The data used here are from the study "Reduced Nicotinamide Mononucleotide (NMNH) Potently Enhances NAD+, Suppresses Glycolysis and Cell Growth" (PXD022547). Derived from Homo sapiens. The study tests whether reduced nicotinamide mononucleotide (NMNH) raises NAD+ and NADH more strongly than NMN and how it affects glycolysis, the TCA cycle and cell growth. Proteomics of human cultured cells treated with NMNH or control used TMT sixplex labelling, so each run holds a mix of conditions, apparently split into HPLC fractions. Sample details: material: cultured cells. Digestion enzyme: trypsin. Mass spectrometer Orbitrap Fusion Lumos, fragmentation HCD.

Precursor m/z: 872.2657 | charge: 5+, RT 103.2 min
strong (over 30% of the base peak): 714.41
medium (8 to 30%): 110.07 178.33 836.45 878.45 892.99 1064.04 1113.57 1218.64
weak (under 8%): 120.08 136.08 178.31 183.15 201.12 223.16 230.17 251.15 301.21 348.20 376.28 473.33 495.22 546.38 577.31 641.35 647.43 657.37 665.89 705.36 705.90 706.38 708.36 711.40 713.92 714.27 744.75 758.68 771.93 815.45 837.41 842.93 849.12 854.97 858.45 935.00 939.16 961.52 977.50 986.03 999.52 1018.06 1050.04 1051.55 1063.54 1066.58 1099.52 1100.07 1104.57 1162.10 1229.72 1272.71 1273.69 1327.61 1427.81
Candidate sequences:
* [TMT6plex]-AFEMEFDLDK[TMT6plex]ALEEVPIHIEDPPFPSLRQEK[TMT6plex] (0.99)
Molecular formula: C191[13C]12H313N42[15N]3O58S; Calculated monoisotopic mass: 4356.2960 Da; Share of listed intensity explained: 80%; Cleavages seen: 18 of 30; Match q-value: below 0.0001; Protein: F-actin-uncapping protein LRRC16A (CARMIL1, Q5VZK9)
Peak identities: 110.07 imm. H, 120.08 imm. F, 201.12 int(SL), 223.16 int(IH-CO), 230.17 cleaved tag, 251.15 int(IH), 301.21 b1, 348.20 int(PIH), 376.28 y1, 495.22 int(HIED), 577.31 b3, 641.35 y14³⁺, 657.37 y9-NH3²⁺, 665.89 y9²⁺, 705.90 y10-NH3²⁺, 708.36 b4, 711.40 y16³⁺, 714.41 y10²⁺, 771.93 y11²⁺, 836.45 y12²⁺, 842.93 b10²⁺, 858.45 b18³⁺, 878.45 b11²⁺, 892.99 y13²⁺, 935.00 b12²⁺, 939.16 b20³⁺, 961.52 y14²⁺, 977.50 b21³⁺, 999.52 b13²⁺, 1018.06 y15²⁺, 1064.04 b14²⁺, 1066.58 y16²⁺, 1104.57 b15-H2O²⁺, 1113.57 b15²⁺, 1162.10 b16²⁺, 1218.64 b17²⁺, 1327.61 b9, 1427.81 y10